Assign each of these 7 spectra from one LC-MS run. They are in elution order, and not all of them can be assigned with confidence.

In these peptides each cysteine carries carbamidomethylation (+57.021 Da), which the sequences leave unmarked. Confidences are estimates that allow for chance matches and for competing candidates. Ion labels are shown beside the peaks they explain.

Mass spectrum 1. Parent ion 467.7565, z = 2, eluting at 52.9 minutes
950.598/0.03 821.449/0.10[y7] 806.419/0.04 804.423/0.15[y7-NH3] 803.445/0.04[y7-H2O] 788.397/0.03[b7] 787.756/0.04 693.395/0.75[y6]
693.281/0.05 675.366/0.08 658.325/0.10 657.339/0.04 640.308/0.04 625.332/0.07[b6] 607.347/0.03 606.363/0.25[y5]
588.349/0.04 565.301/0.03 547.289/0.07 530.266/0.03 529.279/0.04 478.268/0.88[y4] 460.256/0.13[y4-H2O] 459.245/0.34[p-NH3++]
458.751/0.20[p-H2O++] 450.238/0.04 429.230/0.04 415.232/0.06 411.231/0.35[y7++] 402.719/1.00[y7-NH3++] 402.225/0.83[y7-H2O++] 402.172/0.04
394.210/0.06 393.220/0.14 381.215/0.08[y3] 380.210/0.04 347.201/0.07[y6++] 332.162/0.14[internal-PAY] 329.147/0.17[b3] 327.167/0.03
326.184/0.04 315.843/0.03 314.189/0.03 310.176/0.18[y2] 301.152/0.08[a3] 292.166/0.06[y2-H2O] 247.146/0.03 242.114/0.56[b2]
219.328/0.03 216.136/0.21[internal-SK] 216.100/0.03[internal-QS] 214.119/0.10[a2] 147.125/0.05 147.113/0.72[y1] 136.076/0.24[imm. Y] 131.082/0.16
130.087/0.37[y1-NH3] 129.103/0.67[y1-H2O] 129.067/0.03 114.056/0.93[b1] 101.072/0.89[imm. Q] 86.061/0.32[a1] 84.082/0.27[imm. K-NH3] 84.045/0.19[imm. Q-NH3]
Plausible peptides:
#1 [+42.0106]-AQSKPAYK 99%
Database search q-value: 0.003; Residues the ladder does not order: none

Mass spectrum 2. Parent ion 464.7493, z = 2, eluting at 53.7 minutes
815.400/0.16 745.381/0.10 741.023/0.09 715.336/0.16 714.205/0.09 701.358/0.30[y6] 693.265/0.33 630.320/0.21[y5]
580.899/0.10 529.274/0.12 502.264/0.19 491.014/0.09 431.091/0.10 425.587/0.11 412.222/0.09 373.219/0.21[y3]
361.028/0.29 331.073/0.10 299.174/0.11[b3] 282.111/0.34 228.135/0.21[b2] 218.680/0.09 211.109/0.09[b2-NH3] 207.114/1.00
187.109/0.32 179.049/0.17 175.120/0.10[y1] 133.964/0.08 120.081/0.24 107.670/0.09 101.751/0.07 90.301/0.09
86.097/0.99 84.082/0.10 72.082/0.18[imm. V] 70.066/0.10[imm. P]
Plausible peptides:
#1 QVAEQTPR 45%

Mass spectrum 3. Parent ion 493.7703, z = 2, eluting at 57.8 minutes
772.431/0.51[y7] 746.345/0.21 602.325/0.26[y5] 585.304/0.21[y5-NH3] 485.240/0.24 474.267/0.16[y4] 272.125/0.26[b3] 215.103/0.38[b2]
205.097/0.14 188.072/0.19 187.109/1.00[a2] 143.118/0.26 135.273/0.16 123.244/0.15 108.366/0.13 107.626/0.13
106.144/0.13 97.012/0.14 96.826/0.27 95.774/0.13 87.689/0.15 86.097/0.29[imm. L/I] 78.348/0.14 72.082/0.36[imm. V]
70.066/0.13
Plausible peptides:
#1 DVGIQAQQK 95%
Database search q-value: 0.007; Residues the ladder does not order: D1-V2, A6-K9

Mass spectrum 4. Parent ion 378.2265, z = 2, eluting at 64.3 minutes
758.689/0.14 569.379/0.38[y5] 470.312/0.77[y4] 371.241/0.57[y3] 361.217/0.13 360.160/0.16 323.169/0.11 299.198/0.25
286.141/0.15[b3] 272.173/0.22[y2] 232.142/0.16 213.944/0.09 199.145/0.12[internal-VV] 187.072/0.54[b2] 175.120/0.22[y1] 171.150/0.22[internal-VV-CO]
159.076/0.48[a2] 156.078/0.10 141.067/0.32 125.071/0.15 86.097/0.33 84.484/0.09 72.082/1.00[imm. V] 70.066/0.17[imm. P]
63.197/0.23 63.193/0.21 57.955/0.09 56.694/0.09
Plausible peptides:
#1 GEVVVPR 98%
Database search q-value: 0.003; Residues the ladder does not order: G1-E2

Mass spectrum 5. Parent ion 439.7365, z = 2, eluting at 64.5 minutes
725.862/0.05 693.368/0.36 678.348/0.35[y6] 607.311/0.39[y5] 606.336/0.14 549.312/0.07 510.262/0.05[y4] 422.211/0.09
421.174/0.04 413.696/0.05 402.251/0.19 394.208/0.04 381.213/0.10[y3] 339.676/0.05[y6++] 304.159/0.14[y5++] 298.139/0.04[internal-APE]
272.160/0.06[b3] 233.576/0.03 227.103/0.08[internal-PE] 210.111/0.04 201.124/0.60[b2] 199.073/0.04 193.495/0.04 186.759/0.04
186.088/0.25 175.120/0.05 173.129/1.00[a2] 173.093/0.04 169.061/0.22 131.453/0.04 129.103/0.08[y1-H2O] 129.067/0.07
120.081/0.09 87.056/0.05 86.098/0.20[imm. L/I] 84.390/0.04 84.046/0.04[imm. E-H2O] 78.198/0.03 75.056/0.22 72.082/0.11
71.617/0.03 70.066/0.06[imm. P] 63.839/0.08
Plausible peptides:
#1 SLAPEYAK 55%

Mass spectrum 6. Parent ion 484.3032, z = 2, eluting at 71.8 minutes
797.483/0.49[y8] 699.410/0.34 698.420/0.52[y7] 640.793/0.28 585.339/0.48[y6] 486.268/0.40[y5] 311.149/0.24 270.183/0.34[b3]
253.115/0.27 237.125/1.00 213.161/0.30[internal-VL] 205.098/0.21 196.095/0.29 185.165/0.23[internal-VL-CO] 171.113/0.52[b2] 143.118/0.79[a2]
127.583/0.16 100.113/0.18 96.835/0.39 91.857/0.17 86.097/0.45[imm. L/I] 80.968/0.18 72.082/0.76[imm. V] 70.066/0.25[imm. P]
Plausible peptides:
#1 AVVLVGGPQK 90%
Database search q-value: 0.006; Residues the ladder does not order: A1-V2, G6-K10

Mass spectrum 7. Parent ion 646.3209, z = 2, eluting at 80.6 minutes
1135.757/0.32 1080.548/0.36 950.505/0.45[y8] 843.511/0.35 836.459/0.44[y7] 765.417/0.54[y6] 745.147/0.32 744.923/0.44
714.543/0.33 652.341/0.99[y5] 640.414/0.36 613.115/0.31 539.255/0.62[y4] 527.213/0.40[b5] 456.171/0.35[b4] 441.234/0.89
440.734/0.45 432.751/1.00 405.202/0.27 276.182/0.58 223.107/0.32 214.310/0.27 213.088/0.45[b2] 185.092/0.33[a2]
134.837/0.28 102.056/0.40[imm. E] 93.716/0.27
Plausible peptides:
#1 DPENAILYSNR 99%
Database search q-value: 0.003; Residues the ladder does not order: D1-P2, Y8-R11

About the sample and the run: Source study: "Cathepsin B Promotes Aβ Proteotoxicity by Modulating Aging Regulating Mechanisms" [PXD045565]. This one is from Caenorhabditis elegans. Experimental condition: material: whole worm protein extract; extract: anti-Cy5 immunoprecipitation of probe-labelled proteins, gel band 20-70 kDa. Cleaved with trypsin. Setup: Q Exactive, HCD.